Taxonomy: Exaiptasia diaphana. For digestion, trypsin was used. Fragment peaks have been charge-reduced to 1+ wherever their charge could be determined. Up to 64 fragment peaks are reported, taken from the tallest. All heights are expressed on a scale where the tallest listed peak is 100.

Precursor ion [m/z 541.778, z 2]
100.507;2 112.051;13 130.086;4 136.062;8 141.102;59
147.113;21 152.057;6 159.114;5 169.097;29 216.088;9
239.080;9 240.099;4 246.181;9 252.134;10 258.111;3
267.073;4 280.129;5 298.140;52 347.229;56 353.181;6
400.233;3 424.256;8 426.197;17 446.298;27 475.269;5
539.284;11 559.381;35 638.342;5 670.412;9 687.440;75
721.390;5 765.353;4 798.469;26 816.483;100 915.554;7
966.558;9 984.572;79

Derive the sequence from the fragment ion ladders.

The precursor sits at m/z 541.778 with charge 2+, so the neutral mass is 1081.541 Da.

y fragments, read from the C-terminus, starting with one water and one proton (19.018):
y1 147.113: +128.095 = K
y2 246.181: +99.068 = V
y3 347.229: +101.048 = T
y4 446.298: +99.069 = V
y5 559.381: +113.083 = L/I
y6 687.440: +128.059 = Q
y7 816.483: +129.043 = E
y8 915.554: +99.071 = V
From: last y ion; to: whole peptide (MH+); difference: 166.99 = S(+79.97)

The spectrum is assigned to S(ph)VEQLVTVK, calculated mass 1081.542 Da. Telling L from I takes more than these masses.

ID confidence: secure
Peak labels: [(130.086, "y1-NH3"), (147.113, "y1"), (169.097, "b2-H3PO4"), (239.080, "a2"), (246.181, "y2"), (267.073, "b2"), (298.140, "b3-H3PO4"), (347.229, "y3"), (400.233, "y7-NH3++"), (426.197, "b4-H3PO4"), (446.298, "y4"), (539.284, "b5-H3PO4"), (559.381, "y5"), (670.412, "y6-NH3"), (687.440, "y6"), (798.469, "y7-H2O"), (816.483, "y7"), (915.554, "y8")]